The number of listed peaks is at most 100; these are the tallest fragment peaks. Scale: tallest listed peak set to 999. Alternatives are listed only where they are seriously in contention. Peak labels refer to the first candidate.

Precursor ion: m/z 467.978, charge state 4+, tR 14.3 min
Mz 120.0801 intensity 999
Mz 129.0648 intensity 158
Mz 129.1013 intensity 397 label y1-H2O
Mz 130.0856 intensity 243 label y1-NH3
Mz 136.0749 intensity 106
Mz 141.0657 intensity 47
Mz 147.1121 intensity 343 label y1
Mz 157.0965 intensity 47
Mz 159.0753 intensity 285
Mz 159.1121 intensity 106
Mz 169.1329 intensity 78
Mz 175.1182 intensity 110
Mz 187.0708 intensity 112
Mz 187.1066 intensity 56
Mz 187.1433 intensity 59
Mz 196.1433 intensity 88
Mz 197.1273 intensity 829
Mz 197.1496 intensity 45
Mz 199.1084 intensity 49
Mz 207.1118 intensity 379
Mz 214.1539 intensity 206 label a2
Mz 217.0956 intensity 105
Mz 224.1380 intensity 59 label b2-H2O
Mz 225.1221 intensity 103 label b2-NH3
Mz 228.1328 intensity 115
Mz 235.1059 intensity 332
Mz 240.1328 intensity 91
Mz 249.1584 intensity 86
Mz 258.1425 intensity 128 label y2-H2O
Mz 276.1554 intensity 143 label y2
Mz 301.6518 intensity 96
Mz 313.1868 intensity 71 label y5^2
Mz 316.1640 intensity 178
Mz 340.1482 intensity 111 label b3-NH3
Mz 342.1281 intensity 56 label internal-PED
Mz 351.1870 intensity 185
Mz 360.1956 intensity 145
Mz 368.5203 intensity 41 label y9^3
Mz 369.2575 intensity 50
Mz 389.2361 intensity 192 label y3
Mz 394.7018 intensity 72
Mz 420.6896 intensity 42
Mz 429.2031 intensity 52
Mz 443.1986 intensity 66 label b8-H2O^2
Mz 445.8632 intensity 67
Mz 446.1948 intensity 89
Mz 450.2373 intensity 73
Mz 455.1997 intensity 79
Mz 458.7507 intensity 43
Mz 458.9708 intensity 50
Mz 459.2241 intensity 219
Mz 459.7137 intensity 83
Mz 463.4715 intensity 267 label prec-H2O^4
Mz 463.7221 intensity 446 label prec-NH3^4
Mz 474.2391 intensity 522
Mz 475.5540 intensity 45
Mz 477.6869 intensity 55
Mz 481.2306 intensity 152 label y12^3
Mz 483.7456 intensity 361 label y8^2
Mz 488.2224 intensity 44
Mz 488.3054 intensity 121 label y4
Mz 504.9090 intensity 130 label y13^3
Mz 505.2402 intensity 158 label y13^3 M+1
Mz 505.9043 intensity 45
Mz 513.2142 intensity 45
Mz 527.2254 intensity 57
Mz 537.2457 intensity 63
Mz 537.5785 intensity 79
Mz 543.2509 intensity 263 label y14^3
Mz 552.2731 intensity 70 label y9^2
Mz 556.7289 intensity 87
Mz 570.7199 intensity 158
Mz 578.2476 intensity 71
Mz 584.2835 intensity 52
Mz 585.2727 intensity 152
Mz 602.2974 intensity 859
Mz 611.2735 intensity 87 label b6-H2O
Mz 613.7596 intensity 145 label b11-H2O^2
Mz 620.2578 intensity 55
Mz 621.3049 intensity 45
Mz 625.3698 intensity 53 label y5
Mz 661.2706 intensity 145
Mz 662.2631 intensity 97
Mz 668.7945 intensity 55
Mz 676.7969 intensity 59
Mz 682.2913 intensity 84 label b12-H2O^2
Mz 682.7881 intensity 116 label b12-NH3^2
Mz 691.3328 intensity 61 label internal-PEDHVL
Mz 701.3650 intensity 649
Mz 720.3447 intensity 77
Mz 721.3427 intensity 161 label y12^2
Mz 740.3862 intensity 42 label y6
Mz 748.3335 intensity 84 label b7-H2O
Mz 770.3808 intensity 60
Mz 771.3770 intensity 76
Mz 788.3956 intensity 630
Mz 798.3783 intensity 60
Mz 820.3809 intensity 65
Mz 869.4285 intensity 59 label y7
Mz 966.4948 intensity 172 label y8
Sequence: QIDASNHHPEDHVLEK
ID confidence: confident, 99%
Elemental formula: C79H121N25O28; Theoretical neutral mass: 1867.8813 Da; Share of listed intensity explained: 34%; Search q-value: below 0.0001; From protein: HoloCentric chromosome binding Protein (hcp-1, O76447); Location: 1443-1458; Neutral mass: 1867.883 Da; Order taken from the database: Q1-I2, S5-H7

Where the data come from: The material is from Caenorhabditis elegans. The protease here was trypsin. Instrument = Orbitrap Exploris 480; fragmentation = HCD.